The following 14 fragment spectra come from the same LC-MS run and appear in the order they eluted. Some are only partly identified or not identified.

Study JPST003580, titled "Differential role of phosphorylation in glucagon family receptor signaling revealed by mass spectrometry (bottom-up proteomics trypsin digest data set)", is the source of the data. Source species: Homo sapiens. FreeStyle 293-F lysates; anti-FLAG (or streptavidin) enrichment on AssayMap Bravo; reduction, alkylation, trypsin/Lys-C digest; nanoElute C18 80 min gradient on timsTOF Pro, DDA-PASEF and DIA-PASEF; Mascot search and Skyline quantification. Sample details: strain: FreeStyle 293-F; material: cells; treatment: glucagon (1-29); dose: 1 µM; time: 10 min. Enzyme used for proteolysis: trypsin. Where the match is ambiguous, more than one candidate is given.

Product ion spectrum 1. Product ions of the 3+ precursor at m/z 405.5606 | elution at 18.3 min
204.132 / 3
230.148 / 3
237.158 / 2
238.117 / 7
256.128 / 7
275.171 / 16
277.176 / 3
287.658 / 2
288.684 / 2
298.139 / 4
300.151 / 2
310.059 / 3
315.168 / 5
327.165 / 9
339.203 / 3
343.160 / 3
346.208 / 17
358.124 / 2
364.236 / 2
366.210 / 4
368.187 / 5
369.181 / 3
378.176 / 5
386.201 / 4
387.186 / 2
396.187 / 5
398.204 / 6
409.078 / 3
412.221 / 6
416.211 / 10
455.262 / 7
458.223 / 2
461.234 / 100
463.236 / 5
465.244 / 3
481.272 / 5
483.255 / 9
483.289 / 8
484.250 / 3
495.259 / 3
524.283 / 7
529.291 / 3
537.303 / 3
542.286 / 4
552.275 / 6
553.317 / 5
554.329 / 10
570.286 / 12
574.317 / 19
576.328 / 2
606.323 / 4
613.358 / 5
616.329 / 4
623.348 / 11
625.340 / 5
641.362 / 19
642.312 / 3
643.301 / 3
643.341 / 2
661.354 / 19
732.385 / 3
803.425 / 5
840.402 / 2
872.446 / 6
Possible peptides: no reliable match
Measured neutral mass: 1213.660 Da

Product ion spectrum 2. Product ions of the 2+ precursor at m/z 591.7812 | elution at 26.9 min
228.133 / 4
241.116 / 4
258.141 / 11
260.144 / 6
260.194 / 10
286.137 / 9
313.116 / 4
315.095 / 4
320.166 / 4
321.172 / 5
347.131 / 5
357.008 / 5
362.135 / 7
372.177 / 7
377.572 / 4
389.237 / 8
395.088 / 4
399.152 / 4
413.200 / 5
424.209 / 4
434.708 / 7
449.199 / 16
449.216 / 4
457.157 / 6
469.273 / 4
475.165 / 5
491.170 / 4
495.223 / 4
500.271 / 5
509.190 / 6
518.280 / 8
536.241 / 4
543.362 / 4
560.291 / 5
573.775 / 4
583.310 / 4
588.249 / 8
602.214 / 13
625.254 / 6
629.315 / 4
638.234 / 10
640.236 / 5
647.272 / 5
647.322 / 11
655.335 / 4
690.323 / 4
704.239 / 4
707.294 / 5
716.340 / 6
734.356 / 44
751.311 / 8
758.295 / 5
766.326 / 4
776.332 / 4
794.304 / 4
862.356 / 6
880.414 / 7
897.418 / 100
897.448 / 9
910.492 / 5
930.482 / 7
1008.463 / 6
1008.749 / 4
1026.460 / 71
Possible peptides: {"(+57.02)-VEYSEEELK": "90%"}
Molecular formula: C51H79N11O21
Precursor mass error: +2.2 ppm
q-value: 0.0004
Measured neutral mass: 1181.548 Da
Matched peaks:
ion	m/z
y7	897.42
y8	1026.46
y6	734.36
b3	449.20
y5	647.32
a2	258.14
y2	260.19
b2	286.14
y4	518.28
y3	389.24
internal EEL	372.18
y8-H2O	1008.46
y6-H2O	716.34
y4-H2O	500.27
internal SEEE	475.17
b5-H2O	647.27
a6	766.33
y7++	449.22
y5-H2O	629.32
b6	794.30
b4	536.24

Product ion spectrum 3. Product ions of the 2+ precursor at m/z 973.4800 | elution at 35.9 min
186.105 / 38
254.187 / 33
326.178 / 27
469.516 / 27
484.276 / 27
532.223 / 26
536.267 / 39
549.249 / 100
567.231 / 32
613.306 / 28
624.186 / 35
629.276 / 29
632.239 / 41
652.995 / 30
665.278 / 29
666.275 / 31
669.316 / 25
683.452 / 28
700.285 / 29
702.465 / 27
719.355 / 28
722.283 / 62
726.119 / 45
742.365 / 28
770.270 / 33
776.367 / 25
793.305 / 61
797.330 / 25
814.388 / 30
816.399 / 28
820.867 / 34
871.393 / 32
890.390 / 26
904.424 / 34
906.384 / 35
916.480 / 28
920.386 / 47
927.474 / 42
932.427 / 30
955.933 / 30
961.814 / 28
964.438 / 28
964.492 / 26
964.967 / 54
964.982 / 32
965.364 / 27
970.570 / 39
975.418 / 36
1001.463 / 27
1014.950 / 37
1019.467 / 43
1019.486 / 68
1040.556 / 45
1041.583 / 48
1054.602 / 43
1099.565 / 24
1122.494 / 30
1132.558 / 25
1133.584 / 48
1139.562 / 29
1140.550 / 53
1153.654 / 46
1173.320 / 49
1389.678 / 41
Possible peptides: not identified
Measured neutral mass: 1944.945 Da

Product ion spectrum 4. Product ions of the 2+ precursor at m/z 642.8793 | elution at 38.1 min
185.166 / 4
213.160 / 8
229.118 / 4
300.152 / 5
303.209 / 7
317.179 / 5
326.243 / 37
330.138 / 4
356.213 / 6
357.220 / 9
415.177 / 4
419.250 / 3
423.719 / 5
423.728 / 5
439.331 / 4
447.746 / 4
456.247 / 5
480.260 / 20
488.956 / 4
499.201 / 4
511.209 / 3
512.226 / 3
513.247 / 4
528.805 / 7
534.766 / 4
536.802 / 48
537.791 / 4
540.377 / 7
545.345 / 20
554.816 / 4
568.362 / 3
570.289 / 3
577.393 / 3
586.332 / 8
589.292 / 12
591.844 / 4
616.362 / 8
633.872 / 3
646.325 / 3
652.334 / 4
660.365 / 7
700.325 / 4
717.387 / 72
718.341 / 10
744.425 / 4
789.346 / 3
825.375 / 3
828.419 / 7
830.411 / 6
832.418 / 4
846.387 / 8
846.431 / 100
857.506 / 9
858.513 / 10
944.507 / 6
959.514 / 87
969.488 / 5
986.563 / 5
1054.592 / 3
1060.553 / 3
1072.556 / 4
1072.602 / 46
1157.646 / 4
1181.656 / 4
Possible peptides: {"VLILEAKDQQK": "80%"}
Measured neutral mass: 1283.744 Da
Matched peaks:
ion	m/z
y7	846.43
y8	959.51
y6	717.39
y9++	536.80
y9	1072.60
b3	326.24
y8++	480.26
b2	213.16
y7-H2O	828.42
y7++	423.72
a2	185.17
b4	439.33
parent-H2O++	633.87
y9-H2O	1054.59

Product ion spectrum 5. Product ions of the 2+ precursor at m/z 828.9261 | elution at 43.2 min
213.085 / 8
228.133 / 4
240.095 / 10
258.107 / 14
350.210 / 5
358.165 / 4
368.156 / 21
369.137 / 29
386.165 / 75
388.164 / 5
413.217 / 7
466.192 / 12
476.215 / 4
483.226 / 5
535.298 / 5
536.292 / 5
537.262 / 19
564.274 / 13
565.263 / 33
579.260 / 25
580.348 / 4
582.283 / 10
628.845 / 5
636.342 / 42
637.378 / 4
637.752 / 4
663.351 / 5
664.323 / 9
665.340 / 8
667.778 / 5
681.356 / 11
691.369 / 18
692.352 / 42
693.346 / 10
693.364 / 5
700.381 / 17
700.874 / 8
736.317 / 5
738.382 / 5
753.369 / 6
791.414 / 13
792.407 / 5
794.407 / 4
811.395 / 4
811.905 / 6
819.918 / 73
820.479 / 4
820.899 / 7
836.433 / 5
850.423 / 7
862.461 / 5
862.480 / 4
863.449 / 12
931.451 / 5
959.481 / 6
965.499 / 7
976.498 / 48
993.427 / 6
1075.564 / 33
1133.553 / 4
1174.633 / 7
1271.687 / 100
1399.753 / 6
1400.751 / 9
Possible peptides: {"QEQPVVNAVIDDTTK": "99%"}
Molecular formula: C70H117N19O27
Precursor mass error: +0.6 ppm
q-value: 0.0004
Measured neutral mass: 1655.838 Da
Matched peaks:
ion	m/z
y12	1271.69
b3	386.17
parent-H2O++	819.92
y9	976.50
y12++	636.34
y6	692.35
b5-NH3	565.26
y10	1075.56
b3-NH3	369.14
y5	579.26
b3-H2O	368.16
y13-H2O++	691.37
y13++	700.38
b2	258.11
y7	791.41
b5-H2O	564.27
b4-NH3	466.19
b6	681.36
b5	582.28
b2-H2O	240.10
y13 13C	1400.75
b6-NH3	664.32
b9	965.50
y11	1174.63
y13	1399.75
y9-NH3	959.48
y8	862.46
b6-H2O	663.35
b4	483.23
internal PVVNAV	580.35
a3	358.17

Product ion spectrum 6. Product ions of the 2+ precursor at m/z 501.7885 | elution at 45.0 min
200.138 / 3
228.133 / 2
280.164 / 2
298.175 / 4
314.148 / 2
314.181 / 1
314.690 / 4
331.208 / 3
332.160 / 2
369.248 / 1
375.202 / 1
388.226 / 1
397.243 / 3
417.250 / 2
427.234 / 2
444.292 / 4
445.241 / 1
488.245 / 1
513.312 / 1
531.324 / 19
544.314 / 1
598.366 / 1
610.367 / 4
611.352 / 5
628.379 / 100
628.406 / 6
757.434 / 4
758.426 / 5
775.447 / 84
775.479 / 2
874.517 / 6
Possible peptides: {"(+57.02)-QKLNLSSR": "25%", "QK(+57.02)LNLSSR": "15%"}
The doubt is over which residue is modified.
Measured neutral mass: 1001.562 Da
Matched peaks under the best match:
ion	m/z
y3-NH3	332.16
b2	314.18
y4-NH3	445.24

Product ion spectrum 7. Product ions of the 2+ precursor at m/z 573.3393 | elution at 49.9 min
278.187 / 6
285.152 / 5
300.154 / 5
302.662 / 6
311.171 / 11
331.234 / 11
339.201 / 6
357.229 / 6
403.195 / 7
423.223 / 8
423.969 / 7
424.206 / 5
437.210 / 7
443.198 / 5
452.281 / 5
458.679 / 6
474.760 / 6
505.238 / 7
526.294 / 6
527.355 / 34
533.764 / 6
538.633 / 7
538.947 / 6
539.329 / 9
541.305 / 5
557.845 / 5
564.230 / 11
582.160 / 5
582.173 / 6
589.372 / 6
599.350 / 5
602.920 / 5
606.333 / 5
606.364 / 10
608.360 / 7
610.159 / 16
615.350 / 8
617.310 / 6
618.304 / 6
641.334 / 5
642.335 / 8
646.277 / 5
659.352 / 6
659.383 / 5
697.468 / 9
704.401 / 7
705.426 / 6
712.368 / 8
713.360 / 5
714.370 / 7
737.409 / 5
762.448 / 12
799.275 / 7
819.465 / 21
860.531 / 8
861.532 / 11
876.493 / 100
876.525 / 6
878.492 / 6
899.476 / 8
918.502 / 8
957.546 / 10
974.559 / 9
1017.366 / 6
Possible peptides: {"GVIGGGVFQAIK": "99%"}
Molecular formula: C53H88N14O14
Precursor mass error: +3.1 ppm
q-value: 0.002
Measured neutral mass: 1144.664 Da
Matched peaks:
ion	m/z
y9	876.49
y8	819.47
y7	762.45
y3	331.23
y5	606.36
y6	705.43

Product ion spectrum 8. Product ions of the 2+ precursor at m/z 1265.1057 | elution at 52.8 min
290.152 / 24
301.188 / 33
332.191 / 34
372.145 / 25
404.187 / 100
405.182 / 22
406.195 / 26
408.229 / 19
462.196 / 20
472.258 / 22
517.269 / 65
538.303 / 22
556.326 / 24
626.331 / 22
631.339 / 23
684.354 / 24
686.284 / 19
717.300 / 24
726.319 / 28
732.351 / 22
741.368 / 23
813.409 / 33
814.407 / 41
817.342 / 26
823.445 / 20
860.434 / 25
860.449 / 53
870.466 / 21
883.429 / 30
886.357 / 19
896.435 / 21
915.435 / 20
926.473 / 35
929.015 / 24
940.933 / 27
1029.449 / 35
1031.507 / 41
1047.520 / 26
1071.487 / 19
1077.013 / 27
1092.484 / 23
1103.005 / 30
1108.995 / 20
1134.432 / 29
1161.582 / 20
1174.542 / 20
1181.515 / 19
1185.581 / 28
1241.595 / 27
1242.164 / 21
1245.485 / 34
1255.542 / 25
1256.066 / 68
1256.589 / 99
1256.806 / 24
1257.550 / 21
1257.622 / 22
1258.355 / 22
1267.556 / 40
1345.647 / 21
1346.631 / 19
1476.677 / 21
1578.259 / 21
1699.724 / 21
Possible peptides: {"IAQLEEELEEE(+57.02)QGNTELINDR": "30%"}
Measured neutral mass: 2528.197 Da
Matched peaks:
ion	m/z
y3	404.19
parent-NH3++	1256.59
y4	517.27
y7	860.45
y9	1031.51
b8	926.47
b7	813.41
b6	684.35
y11	1345.65
y18++	1109.00

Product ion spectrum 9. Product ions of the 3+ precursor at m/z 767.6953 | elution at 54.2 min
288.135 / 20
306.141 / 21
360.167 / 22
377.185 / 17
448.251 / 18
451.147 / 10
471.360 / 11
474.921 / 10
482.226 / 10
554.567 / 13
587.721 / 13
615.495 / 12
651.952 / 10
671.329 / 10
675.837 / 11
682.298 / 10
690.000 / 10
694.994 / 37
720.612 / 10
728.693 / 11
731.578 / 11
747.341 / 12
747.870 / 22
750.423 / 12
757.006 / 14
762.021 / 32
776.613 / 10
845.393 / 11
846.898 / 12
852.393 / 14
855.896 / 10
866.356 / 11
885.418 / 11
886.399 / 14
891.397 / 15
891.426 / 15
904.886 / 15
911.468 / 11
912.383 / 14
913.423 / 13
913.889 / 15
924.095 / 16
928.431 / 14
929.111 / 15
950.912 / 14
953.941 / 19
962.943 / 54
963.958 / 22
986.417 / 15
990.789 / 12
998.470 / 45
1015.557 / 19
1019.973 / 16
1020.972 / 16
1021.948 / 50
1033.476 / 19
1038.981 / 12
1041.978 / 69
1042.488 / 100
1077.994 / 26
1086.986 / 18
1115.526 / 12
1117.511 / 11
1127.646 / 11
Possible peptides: no reliable match
Measured neutral mass: 2300.064 Da

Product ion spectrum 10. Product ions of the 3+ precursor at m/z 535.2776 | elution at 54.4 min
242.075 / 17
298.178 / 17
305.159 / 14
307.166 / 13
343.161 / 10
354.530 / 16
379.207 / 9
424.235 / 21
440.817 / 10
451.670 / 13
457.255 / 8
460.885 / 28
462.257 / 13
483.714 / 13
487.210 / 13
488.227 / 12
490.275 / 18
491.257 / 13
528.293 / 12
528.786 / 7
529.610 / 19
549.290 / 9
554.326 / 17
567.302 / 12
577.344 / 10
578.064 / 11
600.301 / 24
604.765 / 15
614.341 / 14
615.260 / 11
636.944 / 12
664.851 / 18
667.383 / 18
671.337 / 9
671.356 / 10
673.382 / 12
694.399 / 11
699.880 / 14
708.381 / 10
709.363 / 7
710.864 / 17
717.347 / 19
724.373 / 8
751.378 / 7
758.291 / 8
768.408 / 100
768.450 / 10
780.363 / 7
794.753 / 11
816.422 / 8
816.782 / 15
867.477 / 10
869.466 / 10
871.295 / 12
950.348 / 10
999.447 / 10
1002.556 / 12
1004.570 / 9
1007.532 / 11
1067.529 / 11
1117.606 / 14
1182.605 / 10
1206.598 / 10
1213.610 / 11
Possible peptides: {"(+57.02)-SDVQIHVPTFTFR": "35%"}
Measured neutral mass: 1602.811 Da
Matched peaks:
ion	m/z
y6	768.41
b5	600.30
parent-NH3+++	529.61
b2-H2O	242.08
internal VPT	298.18
y2-NH3	305.16
y10-H2O++	614.34
y9	1117.61
b4	487.21
internal DVQ	343.16
y7	867.48
y5	671.36
internal QIH	379.21
y6-NH3	751.38

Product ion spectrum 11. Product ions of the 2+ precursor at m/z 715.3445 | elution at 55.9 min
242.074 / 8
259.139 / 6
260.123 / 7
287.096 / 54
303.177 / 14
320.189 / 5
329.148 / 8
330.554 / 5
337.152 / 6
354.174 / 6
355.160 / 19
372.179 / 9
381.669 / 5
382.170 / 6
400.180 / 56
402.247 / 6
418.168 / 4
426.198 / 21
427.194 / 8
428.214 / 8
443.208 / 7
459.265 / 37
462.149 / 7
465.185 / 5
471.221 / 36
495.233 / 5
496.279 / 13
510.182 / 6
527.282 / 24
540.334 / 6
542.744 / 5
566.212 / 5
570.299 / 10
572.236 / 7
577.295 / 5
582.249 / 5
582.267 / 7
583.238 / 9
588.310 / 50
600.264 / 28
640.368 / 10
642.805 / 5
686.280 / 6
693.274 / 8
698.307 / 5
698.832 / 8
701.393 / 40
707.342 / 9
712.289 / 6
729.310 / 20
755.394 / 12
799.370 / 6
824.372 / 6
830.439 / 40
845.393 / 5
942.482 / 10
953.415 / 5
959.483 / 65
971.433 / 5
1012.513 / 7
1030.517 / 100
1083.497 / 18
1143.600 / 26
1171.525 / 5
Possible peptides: {"(+57.02)-DNLAEELEGVAGR": "65%", "D(+57.02)NLAEELEGVAGR": "5%"}
The doubt is over which residue is modified.
Measured neutral mass: 1428.674 Da
Matched peaks under the best match:
ion	m/z
y10	1030.52
y9	959.48
b3	400.18
b2	287.10
y6	588.31
y8	830.44
y7	701.39
y5	459.27
b4	471.22
b5	600.26
y11	1143.60
b6	729.31
y3	303.18
y6-H2O	570.30
b5-NH3	583.24
internal EEL	372.18
internal NLAE	428.21
y10-H2O	1012.51
b3-H2O	382.17
b6-NH3	712.29
b7-H2O	824.37
y4	402.25
b8-H2O	953.42
b5-H2O	582.25
b8	971.43

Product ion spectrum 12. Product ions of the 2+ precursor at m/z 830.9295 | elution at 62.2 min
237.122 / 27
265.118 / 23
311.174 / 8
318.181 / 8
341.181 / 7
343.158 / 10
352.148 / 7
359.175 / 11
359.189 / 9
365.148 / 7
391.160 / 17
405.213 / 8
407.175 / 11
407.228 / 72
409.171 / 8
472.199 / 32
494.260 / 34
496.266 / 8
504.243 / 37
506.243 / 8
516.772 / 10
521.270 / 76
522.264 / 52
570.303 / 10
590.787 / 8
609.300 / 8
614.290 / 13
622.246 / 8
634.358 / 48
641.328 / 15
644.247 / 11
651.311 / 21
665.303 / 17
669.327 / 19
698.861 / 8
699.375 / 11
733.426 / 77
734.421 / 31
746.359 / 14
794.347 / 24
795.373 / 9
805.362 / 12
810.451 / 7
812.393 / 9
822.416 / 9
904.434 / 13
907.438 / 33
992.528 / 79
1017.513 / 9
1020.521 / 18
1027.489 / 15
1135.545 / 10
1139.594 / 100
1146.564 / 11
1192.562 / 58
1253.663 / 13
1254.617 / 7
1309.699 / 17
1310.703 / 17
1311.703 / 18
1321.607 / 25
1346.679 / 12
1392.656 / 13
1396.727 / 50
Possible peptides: {"TYSGLFC(+57.02)VVINPYK": "99%"}
Molecular formula: C78H117N17O21S
Precursor mass error: +6.8 ppm
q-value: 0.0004
Measured neutral mass: 1659.844 Da
Matched peaks:
ion	m/z
y9	1139.59
y8	992.53
y6	733.43
y4	521.27
y3	407.23
b5	522.26
y12	1396.73
y5	634.36
b5-H2O	504.24
a5	494.26
a2	237.12
b2	265.12
b6-H2O	651.31
b6	669.33
y11 13C2	1311.70
b4-H2O	391.16
y11 13C	1310.70
y11	1309.70
a6	641.33
b9	1027.49
internal FC(+57.02)V	407.18
internal C(+57.02)VV	359.18
y9++	570.30
parent-NH3++	822.42
y12++	698.86
b4	409.17
internal SGLF	405.21
internal FC(+57.02)VV	506.24
internal GLF	318.18
b3	352.15
b11	1254.62

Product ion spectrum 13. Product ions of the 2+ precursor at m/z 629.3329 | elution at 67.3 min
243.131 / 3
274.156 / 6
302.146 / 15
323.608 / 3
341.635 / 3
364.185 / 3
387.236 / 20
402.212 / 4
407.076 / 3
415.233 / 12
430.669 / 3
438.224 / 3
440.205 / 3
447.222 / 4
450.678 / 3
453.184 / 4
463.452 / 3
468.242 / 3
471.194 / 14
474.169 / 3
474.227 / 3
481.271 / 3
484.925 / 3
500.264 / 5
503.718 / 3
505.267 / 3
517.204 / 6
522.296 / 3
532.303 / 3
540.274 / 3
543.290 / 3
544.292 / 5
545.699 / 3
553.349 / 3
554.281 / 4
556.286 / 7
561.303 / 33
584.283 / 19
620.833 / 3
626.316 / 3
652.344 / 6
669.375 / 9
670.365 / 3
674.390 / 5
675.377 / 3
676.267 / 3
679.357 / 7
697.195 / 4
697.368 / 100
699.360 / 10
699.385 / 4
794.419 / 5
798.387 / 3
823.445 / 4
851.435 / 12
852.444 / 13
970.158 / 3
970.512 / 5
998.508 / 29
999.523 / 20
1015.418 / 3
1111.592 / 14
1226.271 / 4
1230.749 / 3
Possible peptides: {"HFADLLPGFLQ": "99%"}
Molecular formula: C61H88N14O15
Precursor mass error: -3.3 ppm
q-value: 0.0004
Measured neutral mass: 1256.651 Da
Matched peaks:
ion	m/z
b6	697.37
y5	561.30
b9	998.51
b5	584.28
b10	1111.59
b4	471.19
b8 13C	852.44
b8	851.44
internal LPGF	415.23
a6	669.38
b6-H2O	679.36
a5	556.29
a9	970.51
y6	674.39
b7	794.42
b4-H2O	453.18
y4-NH3	447.22
a8	823.45
y2-NH3	243.13

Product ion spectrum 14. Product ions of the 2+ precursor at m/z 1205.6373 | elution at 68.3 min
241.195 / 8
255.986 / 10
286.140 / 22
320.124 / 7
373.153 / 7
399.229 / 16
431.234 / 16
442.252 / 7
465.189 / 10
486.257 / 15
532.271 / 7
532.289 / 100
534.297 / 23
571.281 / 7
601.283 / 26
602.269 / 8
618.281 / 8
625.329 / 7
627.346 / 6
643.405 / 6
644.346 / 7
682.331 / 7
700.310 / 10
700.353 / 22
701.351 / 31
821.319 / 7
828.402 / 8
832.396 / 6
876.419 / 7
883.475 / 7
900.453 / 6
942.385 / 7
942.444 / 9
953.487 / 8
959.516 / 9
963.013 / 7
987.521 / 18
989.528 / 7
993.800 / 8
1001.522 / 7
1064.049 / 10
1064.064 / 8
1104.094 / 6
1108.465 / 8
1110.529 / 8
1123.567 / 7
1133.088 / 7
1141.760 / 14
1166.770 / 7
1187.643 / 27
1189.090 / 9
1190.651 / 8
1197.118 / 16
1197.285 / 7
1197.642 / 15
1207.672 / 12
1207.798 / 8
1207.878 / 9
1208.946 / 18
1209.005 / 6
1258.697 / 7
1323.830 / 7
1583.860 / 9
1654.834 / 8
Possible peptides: {"(+57.02)-VELSDVQNPAISITENVLHFK": "70%"}
Measured neutral mass: 2409.260 Da
Matched peaks:
ion	m/z
y10	1187.64
b5	601.28
b2	286.14
b6	700.35
y8	987.52
parent-NH3++	1197.12
y3	431.23
b3	399.23
b4	486.26
b8	942.44
b7	828.40
b10	1110.53
b6-H2O	682.33
b20-H2O++	1123.57
y17++	963.01
y5	643.41